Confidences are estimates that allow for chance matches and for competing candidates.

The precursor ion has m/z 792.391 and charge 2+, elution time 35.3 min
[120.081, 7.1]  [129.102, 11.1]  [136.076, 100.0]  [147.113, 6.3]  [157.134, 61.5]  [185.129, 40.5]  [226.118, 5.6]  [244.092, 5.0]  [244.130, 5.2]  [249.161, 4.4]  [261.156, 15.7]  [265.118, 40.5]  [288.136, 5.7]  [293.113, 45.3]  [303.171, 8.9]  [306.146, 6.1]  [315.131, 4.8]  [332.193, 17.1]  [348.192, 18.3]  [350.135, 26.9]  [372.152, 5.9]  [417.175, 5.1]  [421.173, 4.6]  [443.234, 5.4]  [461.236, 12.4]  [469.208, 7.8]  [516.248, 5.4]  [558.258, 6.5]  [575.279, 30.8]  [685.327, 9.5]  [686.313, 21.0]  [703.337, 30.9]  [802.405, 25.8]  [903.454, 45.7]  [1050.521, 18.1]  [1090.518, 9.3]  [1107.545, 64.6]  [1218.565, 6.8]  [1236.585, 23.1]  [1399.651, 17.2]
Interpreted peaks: 136.076: immonium Y, 1107.545: y10, 157.134: a2, 903.454: y8, 293.113: internal YE, 265.118: internal YE-CO, 185.129: b2, 703.337: y6, 575.279: y5, 350.135: internal YEG, 802.405: y7, 1236.585: y11, 686.313: y6-NH3, 348.192: b3, 1050.521: y9, 1399.651: y12, 332.193: y3, 261.156: y2, 461.236: y4, 129.102: y1-H2O, 685.327: y6-H2O, 1090.518: y10-NH3, 120.081: immonium F, 1218.565: y11-H2O, 558.258: y5-NH3, 147.113: y1, 306.146: internal GFT, 372.152: internal QNE, 288.136: internal GFT-H2O, 516.248: b5-H2O, 244.130: y2-NH3, 244.092: internal NE, 315.131: internal NEA
Leading candidate: AIYEGFTVQNEANK
Estimated confidence: high, 99%
Modifications: none | Formula: C70H106N18O24 | Calculated monoisotopic mass: 1582.7627 Da | Matched intensity: 95%

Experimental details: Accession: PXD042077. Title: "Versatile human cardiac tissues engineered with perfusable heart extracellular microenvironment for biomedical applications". Sample species: Sus scrofa domesticus. Sample details: material: decellularized heart extracellular matrix hydrogel. Enzyme used for proteolysis: trypsin. Run on Q Exactive HF, fragmented with HCD.